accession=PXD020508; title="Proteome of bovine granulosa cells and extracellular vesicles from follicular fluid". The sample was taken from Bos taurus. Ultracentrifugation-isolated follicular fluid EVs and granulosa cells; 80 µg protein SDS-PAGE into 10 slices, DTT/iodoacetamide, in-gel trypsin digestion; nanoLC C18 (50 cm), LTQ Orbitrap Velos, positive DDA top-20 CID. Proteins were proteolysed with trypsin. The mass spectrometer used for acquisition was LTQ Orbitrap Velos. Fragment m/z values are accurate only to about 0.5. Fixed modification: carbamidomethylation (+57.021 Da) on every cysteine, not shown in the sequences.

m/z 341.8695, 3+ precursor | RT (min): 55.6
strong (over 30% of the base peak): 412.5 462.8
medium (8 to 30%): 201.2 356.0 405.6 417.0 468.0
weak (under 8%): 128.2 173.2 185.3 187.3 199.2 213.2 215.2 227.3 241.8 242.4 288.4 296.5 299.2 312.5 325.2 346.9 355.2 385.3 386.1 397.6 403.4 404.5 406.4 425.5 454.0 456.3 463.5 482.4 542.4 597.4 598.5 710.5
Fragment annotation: 241.8 is y(4)++, 597.4 is y(5), 299.2 is y(5)++, 710.5 is y(6), 356.0 is y(6)++, 412.5 is y(7)++, 462.8 is y(8)++, 201.2 is b(2), 454.0 is y(8)-H2O++, 173.2 is a(2), 598.5 is y(5) iso1
Possible sequences: {"VTILDGHLR": "very high"}
Modified residues: none
Elemental formula: C45H78N14O13
Monoisotopic mass: 1022.5873 Da
Precursor error: -0.6 ppm
Backbone bonds with an ion: 5 of 8
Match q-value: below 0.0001
Taxon: Bos taurus
Precursor neutral mass: 1022.587 Da